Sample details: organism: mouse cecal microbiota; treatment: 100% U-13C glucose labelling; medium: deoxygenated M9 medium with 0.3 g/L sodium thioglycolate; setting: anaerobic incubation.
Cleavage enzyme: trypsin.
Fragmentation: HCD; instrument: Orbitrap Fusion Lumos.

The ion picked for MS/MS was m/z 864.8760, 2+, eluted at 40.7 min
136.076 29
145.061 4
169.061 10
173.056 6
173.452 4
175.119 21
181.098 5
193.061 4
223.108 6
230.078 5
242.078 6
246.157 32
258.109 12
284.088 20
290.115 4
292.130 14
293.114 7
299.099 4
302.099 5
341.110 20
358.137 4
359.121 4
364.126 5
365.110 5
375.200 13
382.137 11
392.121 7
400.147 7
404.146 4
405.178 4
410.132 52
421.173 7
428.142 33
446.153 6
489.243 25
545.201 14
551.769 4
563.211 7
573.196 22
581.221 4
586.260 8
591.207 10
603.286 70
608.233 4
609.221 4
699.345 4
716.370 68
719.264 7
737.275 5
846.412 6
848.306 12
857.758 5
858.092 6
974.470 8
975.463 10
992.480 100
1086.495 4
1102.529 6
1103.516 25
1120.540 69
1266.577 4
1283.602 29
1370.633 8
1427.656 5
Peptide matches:
1. EGDGSYQEFLNNEAR | very high
Modifications: none
Molecular formula: C72H105N21O29
Share of listed intensity explained: 79%
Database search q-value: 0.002
Order not shown by the fragments: E1-D3, E8-F9
Annotation: immonium Y (136.08), GS internal (145.06), b(2)-H2O (169.06), GD internal (173.06), y(1) (175.12), GDG internal (230.08), y(2) (246.16), QE internal (258.11), b(3)-H2O (284.09), YQ internal (292.13), b(3) (302.10), b(4)-H2O (341.11), NNE internal (358.14), b(4) (359.12), y(3) (375.20), QEF internal (405.18), YQE internal (421.17), b(5)-H2O (428.14), b(5) (446.15), y(4) (489.24), y(9)-H2O++ (551.77), a(6) (581.22), y(5)-NH3 (586.26), b(6)-H2O (591.21), y(5) (603.29), b(6) (609.22), y(6)-NH3 (699.35), y(6) (716.37), b(7)-H2O (719.26), b(7) (737.28), y(7)-NH3 (846.41), b(8)-H2O (848.31), y(8)-H2O (974.47), y(8)-NH3 (975.46), y(8) (992.48), y(9)-H2O (1102.53), y(9)-NH3 (1103.52), y(9) (1120.54), y(10)-NH3 (1266.58), y(10) (1283.60), y(11) (1370.63), y(12) (1427.66)